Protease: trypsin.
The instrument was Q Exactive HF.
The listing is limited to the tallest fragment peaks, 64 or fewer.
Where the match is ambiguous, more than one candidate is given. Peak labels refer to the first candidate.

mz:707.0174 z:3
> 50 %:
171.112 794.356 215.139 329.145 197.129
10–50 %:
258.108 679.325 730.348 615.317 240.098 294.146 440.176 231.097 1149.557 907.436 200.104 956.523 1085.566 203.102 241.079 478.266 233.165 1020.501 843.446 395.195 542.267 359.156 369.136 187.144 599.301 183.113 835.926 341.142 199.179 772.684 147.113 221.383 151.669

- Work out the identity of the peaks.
  147.11 y1, 294.15 y2, 395.20 y3, 542.27 y4, 679.33 y5, 794.36 y6, 907.44 y7, 1020.50 y8, 1149.56 y9, 171.11 b2, 478.27 y4-CH4SO, 956.52 y8-CH4SO, 1085.57 y9-CH4SO, 730.35 y12-H2O²⁺, 329.15 int. QEA, 359.16 int. TEQ

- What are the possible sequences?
  1) GILTEQEAQELIDHFTM[Oxidation]K (0.99)

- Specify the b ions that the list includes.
  b2.